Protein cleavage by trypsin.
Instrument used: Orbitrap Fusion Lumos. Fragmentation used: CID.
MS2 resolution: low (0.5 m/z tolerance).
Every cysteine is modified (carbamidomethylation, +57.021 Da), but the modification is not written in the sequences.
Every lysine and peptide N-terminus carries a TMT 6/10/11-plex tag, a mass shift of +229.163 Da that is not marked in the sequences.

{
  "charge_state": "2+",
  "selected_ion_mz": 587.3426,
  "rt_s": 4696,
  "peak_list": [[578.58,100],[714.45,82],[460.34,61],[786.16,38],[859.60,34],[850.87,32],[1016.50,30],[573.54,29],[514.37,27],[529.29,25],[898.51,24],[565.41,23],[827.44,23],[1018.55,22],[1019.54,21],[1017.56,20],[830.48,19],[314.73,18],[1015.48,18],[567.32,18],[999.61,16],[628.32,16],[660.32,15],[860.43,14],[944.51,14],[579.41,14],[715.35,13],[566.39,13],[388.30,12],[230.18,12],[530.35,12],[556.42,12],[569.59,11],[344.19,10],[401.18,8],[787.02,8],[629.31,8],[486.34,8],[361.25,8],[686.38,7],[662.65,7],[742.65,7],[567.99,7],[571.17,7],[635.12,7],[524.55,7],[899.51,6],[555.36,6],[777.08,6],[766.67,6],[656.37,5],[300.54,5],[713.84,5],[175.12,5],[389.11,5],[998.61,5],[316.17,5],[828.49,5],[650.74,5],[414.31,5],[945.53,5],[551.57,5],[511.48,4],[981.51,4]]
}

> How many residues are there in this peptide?
A total of 9 residues.

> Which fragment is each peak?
{"175.12": "y1", "460.34": "y4", "660.32": "y6", "830.48": "y8", "344.19": "b1", "401.18": "b2", "514.37": "b3", "714.45": "b5", "827.44": "b6", "898.51": "b7", "999.61": "b8", "567.32": "b4-H2O", "981.51": "b8-H2O", "316.17": "a1", "486.34": "a3", "686.38": "a5", "578.58": "prec-H2O^2", "715.35": "b5 isotope", "828.49": "b6 isotope", "899.51": "b7 isotope"}

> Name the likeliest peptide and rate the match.
* NGIAELATR - firm, 99%

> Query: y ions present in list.
y1, y4, y6 and y8.

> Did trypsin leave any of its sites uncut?
Missed cleavages: none.